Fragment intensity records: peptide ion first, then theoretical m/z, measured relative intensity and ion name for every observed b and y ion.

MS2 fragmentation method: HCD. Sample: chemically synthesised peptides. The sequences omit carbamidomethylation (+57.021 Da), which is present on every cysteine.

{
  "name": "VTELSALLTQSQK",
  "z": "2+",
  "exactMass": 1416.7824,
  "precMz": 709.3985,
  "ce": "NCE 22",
  "ms2": [[147.11,142,"y1"],[201.12,280,"b2"],[275.17,64,"y2"],[330.17,355,"b3"],[362.20,336,"y3"],[443.25,327,"b4"],[490.26,287,"y4"],[530.28,167,"b5"],[544.82,33,"y10++"],[591.31,833,"y5"],[601.32,266,"b6"],[609.34,197,"y11++"],[659.86,100,"y12++"],[704.39,709,"y6"],[714.40,419,"b7"],[817.48,612,"y7"],[827.49,334,"b8"],[888.51,523,"y8"],[928.53,90,"b9"],[975.55,999,"y9"],[1056.59,83,"b10"],[1088.63,351,"y10"],[1143.63,66,"b11"],[1217.67,279,"y11"],[1271.68,39,"b12"],[1318.72,37,"y12"]]
}

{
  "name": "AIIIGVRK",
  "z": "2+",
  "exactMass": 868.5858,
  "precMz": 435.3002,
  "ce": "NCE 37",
  "ms2": [[147.11,129,"y1"],[185.13,625,"b2"],[286.70,43,"y5++"],[298.21,94,"b3"],[303.21,40,"y2"],[343.24,20,"y6++"],[402.28,44,"y3"],[459.30,926,"y4"],[572.39,999,"y5"],[685.47,846,"y6"],[798.56,14,"y7"]]
}

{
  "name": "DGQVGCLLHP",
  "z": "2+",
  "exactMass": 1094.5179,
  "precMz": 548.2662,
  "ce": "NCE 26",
  "ms2": [[116.07,36,"y1"],[173.06,83,"b2"],[253.13,152,"y2"],[301.11,645,"b3"],[348.68,12,"y6++"],[366.21,51,"y3"],[398.21,11,"y7++"],[400.18,154,"b4"],[457.20,18,"b5"],[462.24,50,"y8++"],[479.30,77,"y4"],[490.75,10,"y9++"],[617.23,12,"b6"],[639.33,102,"y5"],[696.35,999,"y6"],[730.32,12,"b7"],[795.42,522,"y7"],[843.40,17,"b8"],[923.48,7,"y8"],[980.46,32,"b9"]]
}

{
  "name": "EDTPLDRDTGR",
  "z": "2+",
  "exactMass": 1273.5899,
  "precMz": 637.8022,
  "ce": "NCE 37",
  "ms2": [[175.12,153,"y1"],[232.14,33,"y2"],[245.08,134,"b2"],[302.66,412,"y5++"],[333.19,559,"y3"],[346.12,18,"b3"],[360.18,22,"y6++"],[416.72,7,"y7++"],[448.22,101,"y4"],[465.24,178,"y8++"],[515.77,999,"y9++"],[573.28,66,"y10++"],[604.32,24,"y5"],[827.39,16,"b7"],[929.48,9,"y8"],[942.42,125,"b8"],[1100.49,29,"b10"]]
}

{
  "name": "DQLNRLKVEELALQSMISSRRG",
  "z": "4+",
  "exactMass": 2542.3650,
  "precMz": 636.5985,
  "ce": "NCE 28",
  "ms2": [[244.09,575,"b2"],[434.75,153,"b7++"],[484.29,571,"b8++"],[511.26,192,"y9++"],[548.81,230,"b9++"],[559.30,179,"y15+++"],[567.81,415,"y10++"],[603.32,942,"y11++"],[613.33,241,"b10++"],[659.87,606,"y12++"],[661.36,112,"b17+++"],[669.87,114,"b11++"],[705.39,120,"b12++"],[724.39,761,"y13++"],[729.74,327,"y19+++"],[740.40,276,"b6"],[767.43,733,"y20+++"],[788.91,999,"y14++"],[838.44,690,"y15++"],[868.50,218,"b7"],[869.48,157,"b15++"]]
}

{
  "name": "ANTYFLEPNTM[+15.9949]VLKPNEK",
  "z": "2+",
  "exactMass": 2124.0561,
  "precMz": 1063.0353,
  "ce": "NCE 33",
  "ms2": [[186.09,181,"b2"],[276.16,73,"y2"],[287.14,477,"b3"],[390.20,144,"y3"],[450.20,104,"b4"],[487.25,999,"y4"],[597.27,105,"b5"],[615.35,382,"y5"],[643.84,185,"y11++"],[710.35,61,"b6"],[728.43,192,"y6"],[827.50,78,"y7"],[838.44,21,"y14++"],[839.39,74,"b7"],[974.53,27,"y8"],[1075.58,20,"y9"],[1189.62,27,"y10"],[1286.68,728,"y11"],[1415.72,163,"y12"],[1528.80,107,"y13"],[1675.87,51,"y14"]]
}

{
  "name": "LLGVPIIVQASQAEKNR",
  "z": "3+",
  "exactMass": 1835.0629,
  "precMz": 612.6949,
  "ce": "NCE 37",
  "ms2": [[175.12,67,"y1"],[227.18,866,"b2"],[284.20,999,"b3"],[289.16,72,"y2"],[383.27,45,"b4"],[416.72,19,"y7++"],[417.26,151,"y3"],[452.24,33,"y8++"],[480.32,67,"b5"],[516.27,94,"y9++"],[546.30,90,"y4"],[565.80,160,"y10++"],[593.40,7,"b6"],[617.34,178,"y5"],[622.34,235,"y11++"],[678.88,52,"y12++"],[727.41,406,"y13++"],[745.40,108,"y6"],[776.94,9,"y14++"],[805.45,17,"y15++"],[832.43,459,"y7"],[862.00,6,"y16++"],[903.46,625,"y8"],[1031.52,739,"y9"],[1130.59,694,"y10"],[1243.68,352,"y11"],[1356.76,50,"y12"],[1453.81,37,"y13"]]
}

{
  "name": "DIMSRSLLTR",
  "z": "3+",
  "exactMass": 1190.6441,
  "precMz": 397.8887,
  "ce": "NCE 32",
  "ms2": [[175.12,161,"y1"],[229.12,48,"b2"],[276.17,40,"y2"],[373.24,18,"y6++"],[389.25,41,"y3"],[416.75,204,"y7++"],[482.27,999,"y8++"],[502.33,25,"y4"],[538.82,15,"y9++"],[589.37,75,"y5"]]
}

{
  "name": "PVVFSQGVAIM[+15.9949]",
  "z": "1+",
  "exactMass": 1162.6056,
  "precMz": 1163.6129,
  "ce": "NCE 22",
  "ms2": [[166.05,9,"y1"],[197.13,8,"b2"],[279.14,20,"y2"],[296.20,43,"b3"],[350.17,37,"y3"],[443.27,71,"b4"],[449.24,16,"y4"],[506.26,44,"y5"],[530.30,53,"b5"],[634.32,149,"y6"],[658.36,294,"b6"],[715.38,199,"b7"],[721.35,173,"y7"],[814.45,806,"b8"],[868.42,173,"y8"],[885.48,852,"b9"],[967.49,62,"y9"],[998.57,999,"b10"]]
}

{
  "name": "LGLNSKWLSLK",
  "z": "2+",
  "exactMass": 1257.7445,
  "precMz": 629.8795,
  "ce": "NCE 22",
  "ms2": [[147.11,395,"y1"],[171.11,71,"b2"],[260.20,184,"y2"],[284.20,109,"b3"],[347.23,352,"y3"],[398.24,135,"b4"],[460.31,145,"y4"],[485.27,93,"b5"],[488.28,373,"y8++"],[500.28,43,"b9++"],[544.83,608,"y9++"],[556.83,33,"b10++"],[573.34,999,"y10++"],[613.37,151,"b6"],[646.39,370,"y5"],[774.49,120,"y6"],[799.45,81,"b7"],[861.52,218,"y7"],[912.53,215,"b8"],[975.56,234,"y8"],[999.56,149,"b9"],[1112.65,245,"b10"],[1145.67,24,"y10"]]
}

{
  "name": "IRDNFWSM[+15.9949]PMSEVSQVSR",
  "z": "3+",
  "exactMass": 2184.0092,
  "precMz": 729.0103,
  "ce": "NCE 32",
  "ms2": [[175.12,205,"y1"],[262.15,94,"y2"],[361.22,64,"y3"],[402.71,68,"y7++"],[460.22,44,"b7++"],[489.28,88,"y4"],[499.26,71,"b4"],[533.74,59,"b8++"],[560.28,203,"y10++"],[576.31,464,"y5"],[582.27,44,"b9++"],[646.33,297,"b5"],[675.38,370,"y6"],[804.42,374,"y7"],[832.41,251,"b6"],[891.45,999,"y8"],[919.44,291,"b7"],[1022.49,210,"y9"],[1066.48,428,"b8"],[1119.55,847,"y10"]]
}

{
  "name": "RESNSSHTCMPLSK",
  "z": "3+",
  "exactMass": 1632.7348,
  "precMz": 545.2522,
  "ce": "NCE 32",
  "ms2": [[147.11,999,"y1"],[234.14,422,"y2"],[444.28,163,"y4"],[450.20,310,"b8++"],[487.23,263,"b4"],[487.23,263,"y8++"],[530.22,606,"b9++"],[595.74,527,"b10++"],[644.26,189,"b11++"],[661.29,489,"b6"],[735.35,214,"y6"],[836.40,250,"y7"]]
}

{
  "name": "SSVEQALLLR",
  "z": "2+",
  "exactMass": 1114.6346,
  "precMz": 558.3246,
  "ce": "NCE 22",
  "ms2": [[175.07,182,"b2"],[175.12,999,"y1"],[288.20,763,"y2"],[401.29,438,"y3"],[403.18,259,"b4"],[471.29,489,"y8++"],[514.37,264,"y4"],[585.41,433,"y5"],[713.47,443,"y6"],[715.36,195,"b7"],[828.45,342,"b8"],[842.51,512,"y7"],[941.53,439,"b9"]]
}